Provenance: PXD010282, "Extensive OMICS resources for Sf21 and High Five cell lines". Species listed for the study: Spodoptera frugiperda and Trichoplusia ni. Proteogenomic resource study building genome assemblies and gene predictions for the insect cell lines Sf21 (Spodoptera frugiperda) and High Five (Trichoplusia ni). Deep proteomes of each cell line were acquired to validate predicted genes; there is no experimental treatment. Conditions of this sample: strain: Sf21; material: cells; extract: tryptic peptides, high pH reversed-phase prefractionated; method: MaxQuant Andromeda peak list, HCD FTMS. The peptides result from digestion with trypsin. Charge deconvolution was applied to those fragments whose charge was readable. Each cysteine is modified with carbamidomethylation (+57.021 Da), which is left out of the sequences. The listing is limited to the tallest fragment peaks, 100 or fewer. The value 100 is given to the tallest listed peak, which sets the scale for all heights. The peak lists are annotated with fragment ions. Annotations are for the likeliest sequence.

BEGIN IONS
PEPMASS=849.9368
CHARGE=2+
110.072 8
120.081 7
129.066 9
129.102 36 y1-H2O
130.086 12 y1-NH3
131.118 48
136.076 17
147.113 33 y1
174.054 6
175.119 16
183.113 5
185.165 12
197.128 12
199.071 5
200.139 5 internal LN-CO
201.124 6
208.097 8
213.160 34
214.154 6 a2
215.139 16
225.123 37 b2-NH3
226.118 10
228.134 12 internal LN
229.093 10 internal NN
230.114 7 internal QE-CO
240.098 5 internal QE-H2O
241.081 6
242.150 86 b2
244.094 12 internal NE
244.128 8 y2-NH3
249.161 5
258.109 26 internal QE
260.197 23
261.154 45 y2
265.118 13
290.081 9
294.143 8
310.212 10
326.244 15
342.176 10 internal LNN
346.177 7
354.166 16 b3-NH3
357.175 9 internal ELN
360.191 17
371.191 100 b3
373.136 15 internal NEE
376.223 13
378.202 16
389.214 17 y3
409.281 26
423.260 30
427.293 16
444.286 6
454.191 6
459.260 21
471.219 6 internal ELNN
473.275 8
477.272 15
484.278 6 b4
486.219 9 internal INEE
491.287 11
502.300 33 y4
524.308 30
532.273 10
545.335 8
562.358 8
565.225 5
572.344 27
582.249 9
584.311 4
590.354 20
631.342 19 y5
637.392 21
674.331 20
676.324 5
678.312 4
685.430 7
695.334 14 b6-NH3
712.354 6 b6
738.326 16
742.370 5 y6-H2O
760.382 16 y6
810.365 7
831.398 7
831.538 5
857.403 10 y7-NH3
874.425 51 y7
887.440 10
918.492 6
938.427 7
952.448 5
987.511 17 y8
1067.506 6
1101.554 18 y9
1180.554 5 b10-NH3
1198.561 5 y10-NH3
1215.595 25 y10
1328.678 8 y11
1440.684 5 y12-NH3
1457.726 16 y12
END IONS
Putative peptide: IQELNNINEELQNK
Certainty: 0.50
Could also be: IQELNNLNEELQNK (0.50)